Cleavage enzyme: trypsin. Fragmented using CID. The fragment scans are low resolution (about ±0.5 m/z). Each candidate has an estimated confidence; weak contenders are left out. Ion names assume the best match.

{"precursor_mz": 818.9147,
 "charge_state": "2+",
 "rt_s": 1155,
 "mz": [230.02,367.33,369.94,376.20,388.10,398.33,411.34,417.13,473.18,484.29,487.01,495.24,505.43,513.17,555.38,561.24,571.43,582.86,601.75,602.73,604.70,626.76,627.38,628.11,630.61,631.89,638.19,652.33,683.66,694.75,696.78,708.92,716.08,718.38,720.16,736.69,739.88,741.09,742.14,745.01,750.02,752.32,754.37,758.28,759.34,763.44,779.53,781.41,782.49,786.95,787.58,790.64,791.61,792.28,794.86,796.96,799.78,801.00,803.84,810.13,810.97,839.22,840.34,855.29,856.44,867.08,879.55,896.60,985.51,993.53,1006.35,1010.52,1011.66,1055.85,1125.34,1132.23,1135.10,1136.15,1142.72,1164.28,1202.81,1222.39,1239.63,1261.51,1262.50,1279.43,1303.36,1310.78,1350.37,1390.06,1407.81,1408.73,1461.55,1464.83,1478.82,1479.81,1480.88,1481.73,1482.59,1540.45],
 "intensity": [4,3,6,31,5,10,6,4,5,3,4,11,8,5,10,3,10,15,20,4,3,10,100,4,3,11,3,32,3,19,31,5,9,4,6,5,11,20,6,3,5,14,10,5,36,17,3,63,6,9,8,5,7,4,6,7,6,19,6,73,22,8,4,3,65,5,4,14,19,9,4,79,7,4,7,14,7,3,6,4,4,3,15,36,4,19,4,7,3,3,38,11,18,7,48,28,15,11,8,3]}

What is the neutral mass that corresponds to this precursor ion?
By the relation M = (m/z − 1.00728) × 2, M is 1635.815 Da.

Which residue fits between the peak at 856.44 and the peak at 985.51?
The gap comes to 129.07. The residue that fits is glutamate (E), residue mass 129.04.

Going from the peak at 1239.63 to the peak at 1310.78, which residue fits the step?
The step is 71.15; alanine (A) has residue mass 71.04 and matches it.

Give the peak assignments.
{"376.20": "y1 +K[TMT6plex]", "505.43": "y2 +E", "652.33": "y3 +F", "781.41": "y4 +E", "896.60": "y5 +D", "1010.52": "y6 +N", "1239.63": "y8 +ND", "1310.78": "y9 +A", "398.33": "b2 +[TMT6plex]-PA", "627.38": "b4 +ND", "856.44": "b6 +ND", "985.51": "b7 +E", "1261.51": "b9 +FE", "763.44": "y4-H2O", "879.55": "y5-NH3", "993.53": "y6-NH3", "495.24": "b3-NH3", "839.22": "b6-NH3", "484.29": "a3", "810.13": "p-H2O^2+", "782.49": "y4 13C", "840.34": "b6-NH3 13C", "1011.66": "y6 13C", "1262.50": "b9 13C"}

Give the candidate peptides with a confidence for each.
1) [TMT6plex]-PANDNDEFEK[TMT6plex]: 99%